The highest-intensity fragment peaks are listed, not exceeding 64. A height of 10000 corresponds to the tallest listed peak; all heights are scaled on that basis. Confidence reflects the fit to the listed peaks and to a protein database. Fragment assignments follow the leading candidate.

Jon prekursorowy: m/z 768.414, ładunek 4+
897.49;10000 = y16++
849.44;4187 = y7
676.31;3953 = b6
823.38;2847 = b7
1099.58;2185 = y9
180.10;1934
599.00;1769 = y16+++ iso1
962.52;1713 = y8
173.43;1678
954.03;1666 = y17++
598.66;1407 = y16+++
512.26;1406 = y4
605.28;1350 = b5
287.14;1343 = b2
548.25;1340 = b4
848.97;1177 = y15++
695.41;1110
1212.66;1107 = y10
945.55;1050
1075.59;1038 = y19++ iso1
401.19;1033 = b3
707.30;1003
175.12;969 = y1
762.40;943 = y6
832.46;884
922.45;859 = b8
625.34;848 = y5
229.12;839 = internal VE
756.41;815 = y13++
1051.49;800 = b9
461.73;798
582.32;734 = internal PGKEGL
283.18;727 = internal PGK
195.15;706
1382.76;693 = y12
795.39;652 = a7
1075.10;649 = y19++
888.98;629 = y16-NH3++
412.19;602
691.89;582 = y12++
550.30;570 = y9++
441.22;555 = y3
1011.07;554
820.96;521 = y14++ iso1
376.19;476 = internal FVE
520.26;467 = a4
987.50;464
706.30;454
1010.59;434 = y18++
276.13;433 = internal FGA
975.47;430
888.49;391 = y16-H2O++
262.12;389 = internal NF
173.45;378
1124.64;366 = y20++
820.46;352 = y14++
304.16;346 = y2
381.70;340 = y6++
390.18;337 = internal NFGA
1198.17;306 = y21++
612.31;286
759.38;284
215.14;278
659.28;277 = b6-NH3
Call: (+42.01)-IMNFGAFVEILPGKEGLLHISHIAHER
ID confidence: fairly high, 90%
Chemical formula: C141H220N38O37S
Calculated mass: 3069.6222 Da
Cleavages seen: 24 of 26
Organism: Clostridioides difficile
Neutral mass: 3069.627 Da
Order not fixed by the main ion series: I1-M2, G16-L17

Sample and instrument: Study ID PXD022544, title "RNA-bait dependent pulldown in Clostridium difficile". The sample comes from Clostridioides difficile 630. Experimental condition: strain: 630; material: cell lysate; extract: RNA-bait pull-down eluate (streptavidin beads). Digestion protease: trypsin. The mass spectrometer used was Orbitrap Fusion, with HCD as the fragmentation method.